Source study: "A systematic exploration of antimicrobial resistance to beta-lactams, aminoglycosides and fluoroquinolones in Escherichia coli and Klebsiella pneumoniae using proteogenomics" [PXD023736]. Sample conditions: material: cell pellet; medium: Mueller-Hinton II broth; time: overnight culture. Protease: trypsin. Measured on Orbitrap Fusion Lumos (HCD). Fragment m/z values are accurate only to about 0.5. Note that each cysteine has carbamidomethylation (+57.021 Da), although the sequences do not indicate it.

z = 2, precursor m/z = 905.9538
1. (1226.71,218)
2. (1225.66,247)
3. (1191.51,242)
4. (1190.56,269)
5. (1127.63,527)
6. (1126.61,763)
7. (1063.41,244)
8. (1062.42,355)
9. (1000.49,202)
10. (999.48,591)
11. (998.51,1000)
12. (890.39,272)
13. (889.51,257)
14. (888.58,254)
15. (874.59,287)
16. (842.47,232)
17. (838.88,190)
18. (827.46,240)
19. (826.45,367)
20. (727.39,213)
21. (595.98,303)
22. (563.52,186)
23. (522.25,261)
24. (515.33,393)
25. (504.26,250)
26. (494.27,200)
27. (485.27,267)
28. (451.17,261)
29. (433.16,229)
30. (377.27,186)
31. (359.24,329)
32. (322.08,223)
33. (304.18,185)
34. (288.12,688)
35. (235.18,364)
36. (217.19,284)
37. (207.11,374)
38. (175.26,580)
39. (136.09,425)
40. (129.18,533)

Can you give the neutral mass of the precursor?
1809.893 Da, i.e. (m/z − 1.00728) × 2.

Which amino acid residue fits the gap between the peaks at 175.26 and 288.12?
Here the gap is 112.86, a match for leucine or isoleucine (L/I) with its residue mass of 113.08.

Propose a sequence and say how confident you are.
AYSEAVKGDVLEM(+15.99)NIR, very high, 99%

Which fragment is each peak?
- y1, 175.26
- y2, 288.12
- y7, 890.39
- y9, 1062.42
- y10, 1190.56
- y10++, 595.98
- b2, 235.18
- b3, 322.08
- b4, 451.17
- b5, 522.25
- b2-H2O, 217.19
- b3-H2O, 304.18
- b4-H2O, 433.16
- b5-H2O, 504.26
- a2, 207.11
- a5 or y8-H2O++, 494.27
- Imm-Y, 136.09
- y9 M+1, 1063.41
- y10 M+1, 1191.51

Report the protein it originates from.
Probable quinol monooxygenase YgiN (ygiN, P0ADU3), residues 83 to 98.

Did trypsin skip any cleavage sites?
1; cleavage was missed after K7.

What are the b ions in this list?
b2, b3, b4 and b5.